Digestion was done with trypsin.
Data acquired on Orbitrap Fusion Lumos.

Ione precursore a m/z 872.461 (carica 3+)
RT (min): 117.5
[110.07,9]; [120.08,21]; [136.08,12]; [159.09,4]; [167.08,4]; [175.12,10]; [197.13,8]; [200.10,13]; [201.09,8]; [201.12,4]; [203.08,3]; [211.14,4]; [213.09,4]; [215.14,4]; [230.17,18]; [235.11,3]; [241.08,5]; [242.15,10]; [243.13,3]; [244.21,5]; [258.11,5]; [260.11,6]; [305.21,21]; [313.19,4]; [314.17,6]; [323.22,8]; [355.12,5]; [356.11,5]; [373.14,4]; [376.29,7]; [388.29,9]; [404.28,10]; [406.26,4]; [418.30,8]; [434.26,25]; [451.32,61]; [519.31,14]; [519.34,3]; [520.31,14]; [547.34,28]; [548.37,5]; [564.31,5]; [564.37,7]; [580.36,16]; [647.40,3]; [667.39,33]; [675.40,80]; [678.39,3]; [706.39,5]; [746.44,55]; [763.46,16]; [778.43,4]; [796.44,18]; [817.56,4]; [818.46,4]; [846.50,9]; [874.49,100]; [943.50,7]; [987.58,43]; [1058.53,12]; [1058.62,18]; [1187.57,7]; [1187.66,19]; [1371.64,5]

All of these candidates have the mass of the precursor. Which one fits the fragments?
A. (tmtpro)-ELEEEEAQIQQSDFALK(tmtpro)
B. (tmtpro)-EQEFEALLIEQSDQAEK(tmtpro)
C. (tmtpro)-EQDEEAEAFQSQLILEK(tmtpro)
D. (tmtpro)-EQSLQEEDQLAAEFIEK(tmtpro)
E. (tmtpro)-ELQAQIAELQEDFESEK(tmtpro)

E: (tmtpro)-ELQAQIAELQEDFESEK(tmtpro). Ion types: b and y; matched: 3 for A, 3 for B, 3 for C, 3 for D and 15 for E.

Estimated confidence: 0.99
Assigned peaks: 120.08: imm(F) | 200.10: internal QA | 201.09: internal AE | 215.14: internal EL-CO | 242.15: internal LQ | 243.13: internal EL | 258.11: internal QE | 305.21: intact tag | 313.19: internal LQA | 314.17: internal IAE | 355.12: internal QED-H2O | 373.14: internal QED | 406.26: a1 | 434.26: b1 | 451.32: y1 | 519.34: a2 | 547.34: b2 | 580.36: y2 | 647.40: a3 | 667.39: y3 | 675.40: b3 | 746.44: b4 | 778.43: y4-H2O | 796.44: y4 | 846.50: a5 | 874.49: b5 | 943.50: y5 | 987.58: b6 | 1058.53: y6 | 1058.62: b7 | 1187.57: y7 | 1187.66: b8